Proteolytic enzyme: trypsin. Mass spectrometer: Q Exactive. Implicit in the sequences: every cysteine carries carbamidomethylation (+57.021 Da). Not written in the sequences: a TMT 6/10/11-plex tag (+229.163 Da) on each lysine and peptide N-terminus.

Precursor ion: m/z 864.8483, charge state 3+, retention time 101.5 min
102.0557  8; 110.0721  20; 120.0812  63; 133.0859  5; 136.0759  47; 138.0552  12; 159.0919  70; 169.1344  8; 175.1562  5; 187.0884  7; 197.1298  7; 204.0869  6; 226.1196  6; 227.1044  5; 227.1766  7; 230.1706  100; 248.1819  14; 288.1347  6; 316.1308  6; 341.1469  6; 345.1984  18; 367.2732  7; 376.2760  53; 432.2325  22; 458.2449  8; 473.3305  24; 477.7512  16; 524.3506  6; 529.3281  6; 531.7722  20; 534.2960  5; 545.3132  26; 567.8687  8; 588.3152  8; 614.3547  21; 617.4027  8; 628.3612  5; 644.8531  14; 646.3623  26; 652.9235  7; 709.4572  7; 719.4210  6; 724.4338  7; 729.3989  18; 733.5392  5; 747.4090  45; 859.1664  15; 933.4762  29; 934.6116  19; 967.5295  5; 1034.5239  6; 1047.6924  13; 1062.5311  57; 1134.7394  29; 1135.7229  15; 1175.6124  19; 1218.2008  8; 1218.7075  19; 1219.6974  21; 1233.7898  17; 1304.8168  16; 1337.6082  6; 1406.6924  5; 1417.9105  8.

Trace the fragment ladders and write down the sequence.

Precursor m/z 864.8483 at 3+ works out to 2591.523 Da neutral mass.

y series (read from the C-terminus; start 19.018, water plus a proton):
y1 376.2760: +357.2582 = K(+229.16)
y2 733.5392: +357.2632 = K(+229.16)
y4 934.6116: +201.0724 = perhaps N + S (order unknown)
y5 1047.6924: +113.0808 = L/I
y6 1134.7394: +87.0470 = S
y7 1233.7898: +99.0504 = V
y8 1304.8168: +71.0270 = A
y9 1417.9105: +113.0937 = L/I
Difference between MH+ and the last y ion: 1174.62 = a gap, not read here

b ladder, starting at 1.007 for a proton, read from the N-terminus:
b1 345.1984: +344.1911 = D with the terminal +229.16
b2 432.2325: +87.0341 = S
b3 545.3132: +113.0807 = L/I
b4 646.3623: +101.0491 = T
b5 747.4090: +101.0467 = T
b6 933.4762: +186.0672 = W
b7 1062.5311: +129.0549 = E
b8 1175.6124: +113.0813 = L/I

Combined: DSLTTWELLAVSL<gap 201.0724>KK. These steps give only the mass of each gap. Leu and Ile weigh the same, so both are written L.

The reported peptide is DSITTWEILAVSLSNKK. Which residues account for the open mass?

SN weighs 201.075, for the gap of 201.0724.
Peptide mass: 2591.514 Da (calculated).

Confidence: high, 99%
Marked peaks: 102.06 Imm-E, 159.09 Imm-W, 227.18 int IL, 230.17 intact tag, 288.13 int TW, 316.13 int WE, 345.20 b1, 367.27 y2^2, 376.28 y1, 432.23 b2, 524.35 y5^2, 545.31 b3, 567.87 y6^2, 617.40 y7^2, 628.36 b4-H2O, 646.36 b4, 652.92 y8^2, 709.46 y9^2, 729.40 b5-H2O, 733.54 y2, 747.41 b5, 859.17 parent-NH3^3, 933.48 b6, 934.61 y4, 1047.69 y5, 1062.53 b7, 1134.74 y6, 1175.61 b8, 1233.79 y7, 1304.82 y8, 1417.91 y9